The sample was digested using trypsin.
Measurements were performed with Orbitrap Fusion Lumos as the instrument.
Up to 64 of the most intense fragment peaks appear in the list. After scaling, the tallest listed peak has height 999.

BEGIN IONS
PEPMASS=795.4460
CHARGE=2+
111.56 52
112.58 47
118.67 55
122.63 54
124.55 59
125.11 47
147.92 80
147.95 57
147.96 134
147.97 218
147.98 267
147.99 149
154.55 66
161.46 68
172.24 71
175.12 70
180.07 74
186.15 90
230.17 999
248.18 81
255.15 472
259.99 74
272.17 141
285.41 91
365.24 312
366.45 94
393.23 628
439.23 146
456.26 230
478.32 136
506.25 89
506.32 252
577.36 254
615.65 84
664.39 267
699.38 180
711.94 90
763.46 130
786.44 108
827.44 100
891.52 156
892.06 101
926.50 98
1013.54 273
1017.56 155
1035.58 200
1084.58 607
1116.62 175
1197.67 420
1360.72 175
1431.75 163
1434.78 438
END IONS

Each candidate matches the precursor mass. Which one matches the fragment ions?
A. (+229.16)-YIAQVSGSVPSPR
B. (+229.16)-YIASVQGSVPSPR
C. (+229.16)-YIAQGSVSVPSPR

B

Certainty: 99%
Fragment assignments:
m/z 230.17: cleaved tag
m/z 393.23: b1
m/z 1084.58: y11
m/z 255.15: y2-17
m/z 1197.67: y12
m/z 365.24: a1
m/z 1013.54: y10
m/z 664.39: b4
m/z 577.36: b3
m/z 506.32: b2
m/z 456.26: y4
m/z 1035.58: b8
m/z 699.38: y7
m/z 1116.62: b9-18
m/z 891.52: b6
m/z 1017.56: b8-18
m/z 439.23: y4-17
m/z 272.17: y2
m/z 478.32: a2
m/z 763.46: b5
m/z 786.44: parent-18(2+)
m/z 827.44: y8
m/z 926.50: y9
m/z 175.12: y1